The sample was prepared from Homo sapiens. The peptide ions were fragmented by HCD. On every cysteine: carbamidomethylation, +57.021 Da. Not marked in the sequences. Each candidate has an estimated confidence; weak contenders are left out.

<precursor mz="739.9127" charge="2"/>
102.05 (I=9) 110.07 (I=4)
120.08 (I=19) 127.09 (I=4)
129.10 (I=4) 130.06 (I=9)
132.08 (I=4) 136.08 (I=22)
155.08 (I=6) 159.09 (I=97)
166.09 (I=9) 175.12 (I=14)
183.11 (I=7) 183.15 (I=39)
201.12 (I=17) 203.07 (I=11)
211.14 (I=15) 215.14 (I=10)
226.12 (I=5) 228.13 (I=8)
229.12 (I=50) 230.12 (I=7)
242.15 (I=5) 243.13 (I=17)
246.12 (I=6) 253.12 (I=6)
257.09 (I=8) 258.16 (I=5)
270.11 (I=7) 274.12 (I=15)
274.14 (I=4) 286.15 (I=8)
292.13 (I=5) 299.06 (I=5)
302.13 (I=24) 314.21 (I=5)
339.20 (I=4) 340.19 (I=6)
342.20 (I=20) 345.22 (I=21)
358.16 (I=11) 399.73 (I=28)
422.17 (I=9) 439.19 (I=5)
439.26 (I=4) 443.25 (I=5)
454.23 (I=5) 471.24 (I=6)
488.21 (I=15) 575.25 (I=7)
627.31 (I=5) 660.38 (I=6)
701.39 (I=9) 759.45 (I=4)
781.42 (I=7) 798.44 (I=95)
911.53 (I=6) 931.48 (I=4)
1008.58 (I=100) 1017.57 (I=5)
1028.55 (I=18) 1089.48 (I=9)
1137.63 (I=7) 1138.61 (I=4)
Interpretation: LDLEPIPGALDAVR (prob. 99%)
Modifications: none
Error: -2.2 ppm
Neutral mass: 1477.811 Da
Explained peaks:
102.05 (I=9) [immonium E] 110.07 (I=4) [none]
120.08 (I=19) [none] 127.09 (I=4) [internal-PG-CO]
129.10 (I=4) [none] 130.06 (I=9) [none]
132.08 (I=4) [none] 136.08 (I=22) [none]
155.08 (I=6) [internal-PG] 159.09 (I=97) [none]
166.09 (I=9) [none] 175.12 (I=14) [y1]
183.11 (I=7) [none] 183.15 (I=39) [internal-PI-CO]
201.12 (I=17) [a2] 203.07 (I=11) [none]
211.14 (I=15) [internal-PI] 215.14 (I=10) [internal-LE-CO]
226.12 (I=5) [internal-PGA] 228.13 (I=8) [none]
229.12 (I=50) [b2] 230.12 (I=7) [none]
242.15 (I=5) [internal-GAL] 243.13 (I=17) [internal-LE]
246.12 (I=6) [none] 253.12 (I=6) [none]
257.09 (I=8) [none] 258.16 (I=5) [none]
270.11 (I=7) [none] 274.12 (I=15) [none]
274.14 (I=4) [none] 286.15 (I=8) [none]
292.13 (I=5) [none] 299.06 (I=5) [none]
302.13 (I=24) [none] 314.21 (I=5) [a3]
339.20 (I=4) [internal-IPGA] 340.19 (I=6) [internal-LEP]
342.20 (I=20) [b3] 345.22 (I=21) [y3]
358.16 (I=11) [internal-DLE] 399.73 (I=28) [y8 2+]
422.17 (I=9) [none] 439.19 (I=5) [none]
439.26 (I=4) [none] 443.25 (I=5) [a4]
454.23 (I=5) [internal-PGALD] 471.24 (I=6) [b4]
488.21 (I=15) [none] 575.25 (I=7) [none]
627.31 (I=5) [none] 660.38 (I=6) [none]
701.39 (I=9) [y7] 759.45 (I=4) [none]
781.42 (I=7) [y8-NH3] 798.44 (I=95) [y8]
911.53 (I=6) [y9] 931.48 (I=4) [none]
1008.58 (I=100) [y10] 1017.57 (I=5) [none]
1028.55 (I=18) [none] 1089.48 (I=9) [none]
1137.63 (I=7) [y11] 1138.61 (I=4) [none]